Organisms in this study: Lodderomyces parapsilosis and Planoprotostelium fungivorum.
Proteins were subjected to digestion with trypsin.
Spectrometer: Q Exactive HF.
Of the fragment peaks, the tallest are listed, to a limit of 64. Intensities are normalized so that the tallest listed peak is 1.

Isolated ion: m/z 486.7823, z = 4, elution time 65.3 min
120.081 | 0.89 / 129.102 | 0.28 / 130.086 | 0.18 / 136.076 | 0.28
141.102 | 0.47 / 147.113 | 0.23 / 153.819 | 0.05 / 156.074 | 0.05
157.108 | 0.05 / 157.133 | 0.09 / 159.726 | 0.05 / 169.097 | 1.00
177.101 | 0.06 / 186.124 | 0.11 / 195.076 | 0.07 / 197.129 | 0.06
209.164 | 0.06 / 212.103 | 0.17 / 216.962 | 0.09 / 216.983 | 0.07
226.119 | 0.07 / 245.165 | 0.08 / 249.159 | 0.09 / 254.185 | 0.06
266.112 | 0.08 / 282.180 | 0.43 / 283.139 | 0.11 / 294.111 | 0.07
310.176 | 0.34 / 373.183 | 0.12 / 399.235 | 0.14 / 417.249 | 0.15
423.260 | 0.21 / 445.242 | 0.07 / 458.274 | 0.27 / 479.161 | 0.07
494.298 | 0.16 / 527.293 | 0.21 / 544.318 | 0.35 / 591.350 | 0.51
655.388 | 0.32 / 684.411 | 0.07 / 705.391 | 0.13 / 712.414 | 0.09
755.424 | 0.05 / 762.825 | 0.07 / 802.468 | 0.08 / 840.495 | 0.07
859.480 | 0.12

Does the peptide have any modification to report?
Negative.

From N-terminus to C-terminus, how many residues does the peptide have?
The peptide is 18 residues long.

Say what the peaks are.
147.113  y1 +K
310.176  y2 +Y
423.260  y3 +L
494.298  y4 +A
591.350  y5 +P
705.391  y6 +N
399.235  b3 +RLE
527.293  b5 +AG
655.388  b6 +K
129.102  y1-H2O
130.086  y1-NH3
141.102  int PA-CO
169.097  int PA
186.124  int GK
212.103  int NP
282.180  int PAL
283.139  int NPA
417.249  int LGFV
445.242  int PALY
120.081  imm(F)
136.076  imm(Y)

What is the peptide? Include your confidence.
RLEAGKPALGFVNPALYK 0.99

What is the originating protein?
Tripeptidyl peptidase I (PROFUN_10741, A0A2P6N7X9, Planoprotostelium fungivorum), residues 491 to 508.

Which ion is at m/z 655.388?
Peak at m/z 655.388, assigned b6: the first 6 residues (RLEAGK), charge 1+.

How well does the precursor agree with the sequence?
Against the calculated m/z of 486.7821, the error is +0.4 ppm.